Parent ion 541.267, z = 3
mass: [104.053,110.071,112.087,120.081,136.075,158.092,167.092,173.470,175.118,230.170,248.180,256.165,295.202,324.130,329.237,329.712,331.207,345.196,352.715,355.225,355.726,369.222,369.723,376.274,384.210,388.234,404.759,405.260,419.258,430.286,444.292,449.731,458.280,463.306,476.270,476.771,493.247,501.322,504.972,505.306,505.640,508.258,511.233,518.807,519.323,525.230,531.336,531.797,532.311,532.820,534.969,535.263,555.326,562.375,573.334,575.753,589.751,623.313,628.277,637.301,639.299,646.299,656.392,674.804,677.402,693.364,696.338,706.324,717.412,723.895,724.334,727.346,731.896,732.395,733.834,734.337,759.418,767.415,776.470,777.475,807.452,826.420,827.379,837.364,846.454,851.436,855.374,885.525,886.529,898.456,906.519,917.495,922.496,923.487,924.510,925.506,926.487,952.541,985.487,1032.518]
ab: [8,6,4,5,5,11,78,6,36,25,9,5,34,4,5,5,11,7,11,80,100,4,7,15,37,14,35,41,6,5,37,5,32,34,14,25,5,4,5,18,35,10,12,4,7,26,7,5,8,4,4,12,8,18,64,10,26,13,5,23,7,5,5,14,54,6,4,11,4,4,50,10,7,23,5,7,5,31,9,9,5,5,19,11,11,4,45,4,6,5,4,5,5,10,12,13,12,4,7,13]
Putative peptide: (tmt)-DYESMH(cam)EIGVR - high
Modifications: a TMT 6/10/11-plex tag on the N-terminus and carbamidomethylation on H6; Chemical formula: C66[13C]4H109N18[15N]O23S; Intensity explained: 37%; Bonds covered: 10 of 10; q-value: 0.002; Protein match: 40S ribosomal protein s10-like protein (CTHT_0002610, G0RZD8)
Peak annotations:
175.12 y1
331.21 y3
444.29 y4
573.33 y5
767.42 y6
384.21 y6 2+
898.46 y7
449.73 y7 2+
985.49 y8
493.25 y8 2+
639.30 y10 2+
345.20 b1
508.26 b2
637.30 b3
724.33 b4
855.37 b5
525.23 b6 2+
589.75 b7 2+
646.30 b8 2+
674.80 b9 2+
158.09 y1-NH3
555.33 y5-H2O
706.32 b4-H2O
837.36 b5-H2O
696.34 a4
827.38 a5
535.26 prec-H2O 3+
104.05 imm. M
110.07 imm. H
112.09 imm. R-NH3
136.08 imm. Y
230.17 whole tag

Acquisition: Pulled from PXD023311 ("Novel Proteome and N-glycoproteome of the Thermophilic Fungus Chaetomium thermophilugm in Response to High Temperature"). The sample was prepared from Thermochaetoides thermophila. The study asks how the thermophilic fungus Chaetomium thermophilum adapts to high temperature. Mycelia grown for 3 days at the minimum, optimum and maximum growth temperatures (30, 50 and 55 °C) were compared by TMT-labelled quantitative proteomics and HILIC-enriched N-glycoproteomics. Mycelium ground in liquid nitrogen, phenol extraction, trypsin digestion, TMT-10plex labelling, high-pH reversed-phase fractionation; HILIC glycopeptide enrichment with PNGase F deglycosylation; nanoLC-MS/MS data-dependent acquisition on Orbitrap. The sample: strain: CGMCC 3.17990; material: mycelium; medium: CCM medium; time: 3 days growth; temperature: 30, 50 and 55 °C mixed in one TMT set; fraction: 5. Digestion enzyme: trypsin. Mass spectrometer: Q Exactive Plus. Fragmentation method: HCD.